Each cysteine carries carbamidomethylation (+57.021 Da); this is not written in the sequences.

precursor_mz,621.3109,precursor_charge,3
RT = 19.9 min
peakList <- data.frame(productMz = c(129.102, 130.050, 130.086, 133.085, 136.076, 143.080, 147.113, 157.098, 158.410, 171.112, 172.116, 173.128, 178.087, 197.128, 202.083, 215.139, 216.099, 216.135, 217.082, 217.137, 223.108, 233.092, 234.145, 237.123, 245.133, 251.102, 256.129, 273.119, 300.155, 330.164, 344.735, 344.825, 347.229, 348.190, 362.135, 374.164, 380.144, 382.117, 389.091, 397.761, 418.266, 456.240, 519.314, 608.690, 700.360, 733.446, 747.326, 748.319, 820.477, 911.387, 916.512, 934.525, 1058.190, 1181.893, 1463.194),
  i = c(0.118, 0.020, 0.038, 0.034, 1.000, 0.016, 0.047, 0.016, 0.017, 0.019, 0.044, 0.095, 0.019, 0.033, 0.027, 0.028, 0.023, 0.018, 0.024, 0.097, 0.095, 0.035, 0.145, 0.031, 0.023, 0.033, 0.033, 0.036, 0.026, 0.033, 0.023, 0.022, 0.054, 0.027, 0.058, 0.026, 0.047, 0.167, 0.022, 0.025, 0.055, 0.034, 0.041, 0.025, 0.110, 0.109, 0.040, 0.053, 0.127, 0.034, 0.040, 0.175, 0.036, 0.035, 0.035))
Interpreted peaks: 129.102 [y1-H2O], 130.086 [y1-NH3], 136.076 [imm. Y], 147.113 [y1], 171.112 [internal-LG], 197.128 [internal-IT-H2O], 202.083 [internal-NS], 215.139 [internal-IT], 216.099 [internal-NT], 216.135 [y2-H2O], 217.082 [internal-SE], 223.108 [a2], 233.092 [b2-H2O], 234.145 [y2], 251.102 [b2], 273.119 [internal-GNT], 300.155 [internal-ELG], 330.164 [internal-SEL], 347.229 [y3], 362.135 [b3-H2O], 380.144 [b3], 418.266 [y4], 519.314 [y5], 733.446 [y7], 747.326 [b7-H2O], 748.319 [b7-NH3], 820.477 [y8], 911.387 [b8-NH3], 916.512 [y9-H2O], 934.525 [y9]
Proposed peptide: YSELGNTYNSITTALSK (almost certain)
Calculated mass: 1860.9105 Da
Mass error: +0.2 ppm
Share of listed intensity explained: 72%
Bonds covered: 10 of 16
Observed mass: 1860.911 Da
Order taken from the database: Y1-S2, L4-Y8, I11-T12

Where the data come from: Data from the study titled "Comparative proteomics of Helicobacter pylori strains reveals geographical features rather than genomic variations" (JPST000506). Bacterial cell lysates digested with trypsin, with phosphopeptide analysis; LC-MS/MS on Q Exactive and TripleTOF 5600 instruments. Proteins were subjected to digestion with trypsin.